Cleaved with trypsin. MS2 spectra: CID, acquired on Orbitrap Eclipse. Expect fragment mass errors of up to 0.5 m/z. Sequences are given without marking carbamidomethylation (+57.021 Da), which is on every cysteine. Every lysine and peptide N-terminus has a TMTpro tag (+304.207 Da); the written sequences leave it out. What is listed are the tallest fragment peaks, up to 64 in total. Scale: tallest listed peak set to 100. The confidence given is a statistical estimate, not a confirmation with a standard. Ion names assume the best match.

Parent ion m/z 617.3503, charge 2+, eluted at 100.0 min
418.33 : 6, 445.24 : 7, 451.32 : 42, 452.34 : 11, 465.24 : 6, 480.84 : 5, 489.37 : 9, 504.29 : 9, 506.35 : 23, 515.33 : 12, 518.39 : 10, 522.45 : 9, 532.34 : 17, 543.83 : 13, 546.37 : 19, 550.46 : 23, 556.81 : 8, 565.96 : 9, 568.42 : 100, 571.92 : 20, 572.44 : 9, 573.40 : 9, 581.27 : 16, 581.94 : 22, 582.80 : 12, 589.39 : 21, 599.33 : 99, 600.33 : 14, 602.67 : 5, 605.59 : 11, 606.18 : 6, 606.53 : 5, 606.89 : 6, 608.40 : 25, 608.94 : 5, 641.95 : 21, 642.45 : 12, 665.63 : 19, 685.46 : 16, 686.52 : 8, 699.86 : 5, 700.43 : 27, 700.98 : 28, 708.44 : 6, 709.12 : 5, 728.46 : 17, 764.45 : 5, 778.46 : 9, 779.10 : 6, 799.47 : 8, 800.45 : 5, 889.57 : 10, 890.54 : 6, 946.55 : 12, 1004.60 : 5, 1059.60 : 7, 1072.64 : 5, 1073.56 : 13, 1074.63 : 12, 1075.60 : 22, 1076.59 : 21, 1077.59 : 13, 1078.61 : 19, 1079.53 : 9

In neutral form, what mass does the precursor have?
It comes to 1232.686 Da, via (m/z − 1.00728) × 2.

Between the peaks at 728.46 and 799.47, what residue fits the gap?
The interval measures 71.01 and matches alanine (A), residue mass 71.04.

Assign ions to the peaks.
y(3)-NH3	418.33
y(4)	506.35
b(2)-H2O	581.27
b(2)	599.33
b(2) iso1	600.33
p-H2O++	608.40
a(3)	700.43
b(3)	728.46
y(6)-H2O	764.45
b(4)	799.47
b(4) iso1	800.45
b(5)	946.55
b(6)	1059.60

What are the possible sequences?
- FFEAFLR, probability 99%

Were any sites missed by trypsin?
No missed cleavages.